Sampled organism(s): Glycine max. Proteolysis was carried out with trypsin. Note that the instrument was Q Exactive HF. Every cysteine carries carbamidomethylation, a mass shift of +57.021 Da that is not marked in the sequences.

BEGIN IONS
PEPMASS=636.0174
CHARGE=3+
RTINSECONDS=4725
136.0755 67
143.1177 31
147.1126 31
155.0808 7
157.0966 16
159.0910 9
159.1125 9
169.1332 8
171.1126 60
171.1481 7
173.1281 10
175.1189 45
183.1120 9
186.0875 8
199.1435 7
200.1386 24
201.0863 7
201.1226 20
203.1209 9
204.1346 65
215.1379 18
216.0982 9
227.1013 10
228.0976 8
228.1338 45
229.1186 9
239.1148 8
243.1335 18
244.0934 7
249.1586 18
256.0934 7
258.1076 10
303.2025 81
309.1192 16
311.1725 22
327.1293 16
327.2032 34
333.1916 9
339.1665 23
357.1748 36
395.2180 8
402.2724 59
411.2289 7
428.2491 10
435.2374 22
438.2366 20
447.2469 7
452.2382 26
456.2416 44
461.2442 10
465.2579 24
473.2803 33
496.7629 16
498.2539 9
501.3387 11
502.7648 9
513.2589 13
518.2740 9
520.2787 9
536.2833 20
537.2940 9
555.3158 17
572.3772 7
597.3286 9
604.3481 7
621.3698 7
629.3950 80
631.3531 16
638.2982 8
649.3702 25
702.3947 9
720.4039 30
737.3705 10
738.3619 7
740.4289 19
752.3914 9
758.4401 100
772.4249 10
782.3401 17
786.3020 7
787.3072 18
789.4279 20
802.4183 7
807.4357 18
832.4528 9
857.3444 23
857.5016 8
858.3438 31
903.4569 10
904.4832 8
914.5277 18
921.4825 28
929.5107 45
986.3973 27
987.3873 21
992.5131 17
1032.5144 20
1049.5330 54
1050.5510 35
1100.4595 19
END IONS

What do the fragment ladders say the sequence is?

In neutral form, the 3+ precursor at m/z 636.0174 has a mass of 1905.030 Da.

y series, C-terminal end first, starting from the mass of water plus a proton (19.018):
y1 147.1126: +128.0948 = K
y2 204.1346: +57.0220 = G
y3 303.2025: +99.0679 = V
y4 402.2724: +99.0699 = V
y5 501.3387: +99.0663 = V
y6 572.3772: +71.0385 = A
y7 629.3950: +57.0178 = G
y8 758.4401: +129.0451 = E
y9 857.5016: +99.0615 = V
y10 914.5277: +57.0261 = G
Remainder from the last y ion to MH+: 991.51 = an unassigned stretch

Starting from a proton (1.007), the b series reads from the N-terminus:
b ion 435.2374: +434.2301 = an unassigned stretch
b ion 536.2833: +101.0459 = T
b ion 649.3702: +113.0869 = L/I
b ion 720.4039: +71.0337 = A
b ion 807.4357: +87.0318 = S
b ion 921.4825: +114.0468 = N
b ion 992.5131: +71.0306 = A
b ion 1049.5330: +57.0199 = G

These singly charged ions give only part of the sequence: [434.2301]TLASNAGVEGAVVVGK. Mass does not tell L from I, so L stands for either.

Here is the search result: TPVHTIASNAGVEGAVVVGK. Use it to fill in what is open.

TPVH weighs 434.228, for the gap of 434.2301.
Its calculated mass is 1905.032 Da, and the precursor gives 1905.030.

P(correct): 0.98
Ions assigned:
ion	m/z
y1+	147.1126
internal-GV	157.0966
a2+	171.1126
internal-VV-CO	171.1481
internal-NA	186.0875
internal-VV	199.1435
internal-VE-CO	201.1226
y2+	204.1346
internal-TI	215.1379
internal-AGV	228.1338
internal-VE	229.1186
internal-HT	239.1148
internal-EGA	258.1076
y3+	303.2025
internal-GAVV	327.2032
internal-AGVE	357.1748
b8-H2O++	395.2180
y4+	402.2724
b4+	435.2374
b9-H2O++	452.2382
b9++	461.2442
b10++	496.7629
y5+	501.3387
b5-H2O+	518.2740
b5+	536.2833
y6+	572.3772
a6+	621.3698
y7+	629.3950
b6-H2O+	631.3531
b6+	649.3702
b7-H2O+	702.3947
b7+	720.4039
y8-H2O+	740.4289
y8+	758.4401
b8-H2O+	789.4279
b17++	802.4183
b8+	807.4357
y9+	857.5016
b9-H2O+	903.4569
y10+	914.5277
b9+	921.4825
b10+	992.5131
b11-NH3+	1032.5144
b11+	1049.5330